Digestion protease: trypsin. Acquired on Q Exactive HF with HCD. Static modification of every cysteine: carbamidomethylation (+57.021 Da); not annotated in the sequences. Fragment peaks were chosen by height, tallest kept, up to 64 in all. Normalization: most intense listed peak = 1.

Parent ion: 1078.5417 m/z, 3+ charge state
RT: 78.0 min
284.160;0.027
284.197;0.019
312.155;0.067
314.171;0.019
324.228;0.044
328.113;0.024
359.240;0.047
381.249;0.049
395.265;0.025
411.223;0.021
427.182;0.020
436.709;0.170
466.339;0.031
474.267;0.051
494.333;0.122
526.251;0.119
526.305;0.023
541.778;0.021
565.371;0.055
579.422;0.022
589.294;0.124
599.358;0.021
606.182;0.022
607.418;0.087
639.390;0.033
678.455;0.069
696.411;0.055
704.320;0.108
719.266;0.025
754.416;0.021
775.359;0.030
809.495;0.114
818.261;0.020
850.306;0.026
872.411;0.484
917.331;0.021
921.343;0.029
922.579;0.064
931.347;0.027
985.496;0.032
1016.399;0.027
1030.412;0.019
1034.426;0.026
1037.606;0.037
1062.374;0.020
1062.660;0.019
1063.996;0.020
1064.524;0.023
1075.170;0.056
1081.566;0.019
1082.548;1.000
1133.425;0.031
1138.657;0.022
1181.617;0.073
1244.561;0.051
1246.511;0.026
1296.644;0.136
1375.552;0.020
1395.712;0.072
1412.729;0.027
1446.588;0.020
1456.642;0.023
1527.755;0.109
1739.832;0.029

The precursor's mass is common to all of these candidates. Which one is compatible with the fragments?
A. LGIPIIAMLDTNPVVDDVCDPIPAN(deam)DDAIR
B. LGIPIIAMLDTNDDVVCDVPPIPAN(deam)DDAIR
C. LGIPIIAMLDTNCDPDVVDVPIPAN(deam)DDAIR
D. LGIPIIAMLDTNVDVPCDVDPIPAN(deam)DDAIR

LGIPIIAMLDTNCDPDVVDVPIPAN(deam)DDAIR, labeled C. Matches (b and y ions) = 19 for A, 19 for B, 25 for C and 20 for D.

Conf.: very strong
Fragment ions: 1082.548 [y10]; 872.411 [y8]; 436.709 [y8 2+]; 1296.644 [y12]; 589.294 [y5]; 494.333 [b5]; 526.251 [internal PDVVD]; 809.495 [b8]; 1527.755 [b14]; 704.320 [y6]; 607.418 [b6]; 1181.617 [y11]; 1395.712 [y13]; 678.455 [b7]; 312.155 [internal PDV]; 922.579 [b9]; 474.267 [y4]; 381.249 [b4]; 359.240 [y3]; 324.228 [internal IPI]; 1037.606 [b10]; 639.390 [internal PIIAML]; 985.496 [y9]; 466.339 [a5]; 775.359 [y7]; 1739.832 [b16]; 1412.729 [b13]; 395.265 [internal PIIA]; 328.113 [internal DPD]; 526.305 [internal PIIAM]; 1138.657 [b11]; 579.422 [a6]; 411.223 [internal PDVV]; 541.778 [y10 2+]; 427.182 [internal DPDV]; 314.171 [internal DVV]; 284.197 [b3]